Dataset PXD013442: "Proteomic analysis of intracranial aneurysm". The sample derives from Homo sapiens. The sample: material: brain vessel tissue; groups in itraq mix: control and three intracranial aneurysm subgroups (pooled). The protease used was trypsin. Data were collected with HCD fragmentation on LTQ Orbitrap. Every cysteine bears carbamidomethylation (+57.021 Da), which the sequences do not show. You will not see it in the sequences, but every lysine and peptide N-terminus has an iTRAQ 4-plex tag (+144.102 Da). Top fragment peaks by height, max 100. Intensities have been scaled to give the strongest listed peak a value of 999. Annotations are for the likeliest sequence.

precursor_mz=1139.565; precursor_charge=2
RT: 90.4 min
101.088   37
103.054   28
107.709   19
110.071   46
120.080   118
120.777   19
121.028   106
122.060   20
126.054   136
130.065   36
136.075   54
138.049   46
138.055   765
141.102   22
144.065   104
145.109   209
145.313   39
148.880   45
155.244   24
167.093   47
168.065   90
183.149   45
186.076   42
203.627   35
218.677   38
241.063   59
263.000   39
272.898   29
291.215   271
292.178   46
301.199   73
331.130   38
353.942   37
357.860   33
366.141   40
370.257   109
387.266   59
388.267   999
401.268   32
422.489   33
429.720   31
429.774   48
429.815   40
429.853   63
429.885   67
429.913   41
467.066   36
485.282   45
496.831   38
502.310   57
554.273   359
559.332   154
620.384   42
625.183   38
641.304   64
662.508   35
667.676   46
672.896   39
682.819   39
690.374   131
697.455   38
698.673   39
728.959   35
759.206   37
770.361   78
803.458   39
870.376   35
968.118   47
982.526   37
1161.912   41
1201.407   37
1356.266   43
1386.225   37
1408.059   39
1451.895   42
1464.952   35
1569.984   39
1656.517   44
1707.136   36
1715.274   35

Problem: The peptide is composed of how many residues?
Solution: It has 19 residues.

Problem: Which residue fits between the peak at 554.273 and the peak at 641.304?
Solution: gap=87.031; residue=serine (S); residue mass=87.032

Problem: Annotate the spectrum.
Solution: {"y1 +K": 291.215, "y2 +P": 388.267, "y3 +N": 502.310, "y4 +G": 559.332, "y5 +M": 690.374, "y6 +I": 803.458, "b1 +F": 292.178, "b3 +FD": 554.273, "b4 +S": 641.304, "y2-H2O": 370.257, "y3-NH3": 485.282, "b5-H2O": 770.361, "immonium F": 120.080, "whole tag": 145.109}

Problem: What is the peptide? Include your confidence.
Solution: FFDSFGNLSSASAIMGNPK
Estimated probability: 90%

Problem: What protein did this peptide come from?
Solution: Hemoglobin subunit gamma-2 (HBG2, P69892), residues 42 to 60 (other genes whose proteins hold it: 1).